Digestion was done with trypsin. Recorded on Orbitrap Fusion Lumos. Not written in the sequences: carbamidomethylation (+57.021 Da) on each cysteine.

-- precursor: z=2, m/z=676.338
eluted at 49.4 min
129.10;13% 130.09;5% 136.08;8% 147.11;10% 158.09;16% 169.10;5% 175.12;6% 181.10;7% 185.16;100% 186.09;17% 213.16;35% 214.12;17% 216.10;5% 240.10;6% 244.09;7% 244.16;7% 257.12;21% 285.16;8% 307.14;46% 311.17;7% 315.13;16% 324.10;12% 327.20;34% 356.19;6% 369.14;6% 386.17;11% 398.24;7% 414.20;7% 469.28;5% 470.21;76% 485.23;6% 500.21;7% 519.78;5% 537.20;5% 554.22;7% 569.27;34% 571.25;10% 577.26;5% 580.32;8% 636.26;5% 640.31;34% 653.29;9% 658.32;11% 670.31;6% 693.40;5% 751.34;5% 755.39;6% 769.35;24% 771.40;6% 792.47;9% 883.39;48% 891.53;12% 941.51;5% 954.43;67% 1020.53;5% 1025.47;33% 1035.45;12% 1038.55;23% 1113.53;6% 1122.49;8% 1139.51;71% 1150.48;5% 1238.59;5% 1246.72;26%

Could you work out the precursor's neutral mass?
Neutral mass = 2 × (m/z − 1.00728) = 1350.661 Da.

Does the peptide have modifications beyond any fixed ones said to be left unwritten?
No, nothing to report.

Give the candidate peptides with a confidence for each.
LVNAANEAVYCK 0.99

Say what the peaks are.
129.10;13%[y1-H2O] 130.09;5%[y1-NH3] 136.08;8%[immonium Y] 147.11;10%[y1] 158.09;16%[int(NA-CO)] 169.10;5%[unknown] 175.12;6%[unknown] 181.10;7%[unknown] 185.16;100%[a2] 186.09;17%[int(NA)] 213.16;35%[b2] 214.12;17%[int(VN)] 216.10;5%[int(NE-CO)] 240.10;6%[unknown] 244.09;7%[int(NE)] 244.16;7%[unknown] 257.12;21%[int(NAA)] 285.16;8%[int(VNA)] 307.14;46%[y2] 311.17;7%[unknown] 315.13;16%[int(ANE)] 324.10;12%[int(YC)] 327.20;34%[b3] 356.19;6%[int(VNAA)] 369.14;6%[unknown] 386.17;11%[int(AANE)] 398.24;7%[b4] 414.20;7%[int(NEAV)] 469.28;5%[b5] 470.21;76%[y3] 485.23;6%[unknown] 500.21;7%[unknown] 519.78;5%[unknown] 537.20;5%[unknown] 554.22;7%[unknown] 569.27;34%[y4] 571.25;10%[unknown] 577.26;5%[unknown] 580.32;8%[unknown] 636.26;5%[unknown] 640.31;34%[y5] 653.29;9%[unknown] 658.32;11%[unknown] 670.31;6%[unknown] 693.40;5%[unknown] 751.34;5%[y6-H2O] 755.39;6%[unknown] 769.35;24%[y6] 771.40;6%[unknown] 792.47;9%[unknown] 883.39;48%[y7] 891.53;12%[unknown] 941.51;5%[unknown] 954.43;67%[y8] 1020.53;5%[unknown] 1025.47;33%[y9] 1035.45;12%[unknown] 1038.55;23%[unknown] 1113.53;6%[unknown] 1122.49;8%[y10-NH3] 1139.51;71%[y10] 1150.48;5%[unknown] 1238.59;5%[y11] 1246.72;26%[unknown]

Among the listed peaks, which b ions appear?
b2, b3, b4 and b5.

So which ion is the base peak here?
The peak at m/z 185.16 belongs to a2, i.e. the first 2 residues (LV), charge 1+, minus CO.

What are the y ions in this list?
y1, y2, y3, y4, y5, y6, y7, y8, y9, y10 and y11.

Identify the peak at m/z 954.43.
The peak at m/z 954.43 is assigned to y8, which represents the last 8 residues (ANEAVYCK), charge 1+.